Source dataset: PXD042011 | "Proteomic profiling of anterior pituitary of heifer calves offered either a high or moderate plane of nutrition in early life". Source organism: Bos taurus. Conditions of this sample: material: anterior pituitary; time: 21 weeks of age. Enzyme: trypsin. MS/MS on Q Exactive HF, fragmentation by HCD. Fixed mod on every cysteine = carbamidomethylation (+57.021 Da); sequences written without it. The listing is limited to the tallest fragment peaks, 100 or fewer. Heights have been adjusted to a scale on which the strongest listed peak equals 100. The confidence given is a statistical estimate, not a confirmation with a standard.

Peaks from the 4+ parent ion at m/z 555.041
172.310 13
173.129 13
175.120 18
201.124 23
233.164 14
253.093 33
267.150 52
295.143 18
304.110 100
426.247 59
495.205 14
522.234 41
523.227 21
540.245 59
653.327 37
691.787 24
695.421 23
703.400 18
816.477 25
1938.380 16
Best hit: DHSSLLQGTLADHFGVLPGPR
ID confidence: 90%
Molecular formula: C98H153N29O30; Calculated mass: 2216.1338 Da; Share of listed intensity explained: 49%; Bond coverage: 6 of 20; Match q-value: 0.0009; Protein: Regulation of nuclear pre-mRNA domain-containing protein 2 (RPRD2, E1BK49); Position in protein: 1326-1346; Neutral mass: 2216.135 Da; Order not shown by the fragments: D1-H2, S3-L5, Q7-F14, G15-L17, P18-P20
Fragment assignments: [(173.13, "int SL-CO"), (175.12, "y(1)"), (201.12, "int SL"), (253.09, "b(2)"), (426.25, "y(4)"), (522.23, "b(5)-H2O"), (540.25, "b(5)"), (653.33, "b(6)"), (695.42, "y(7)")]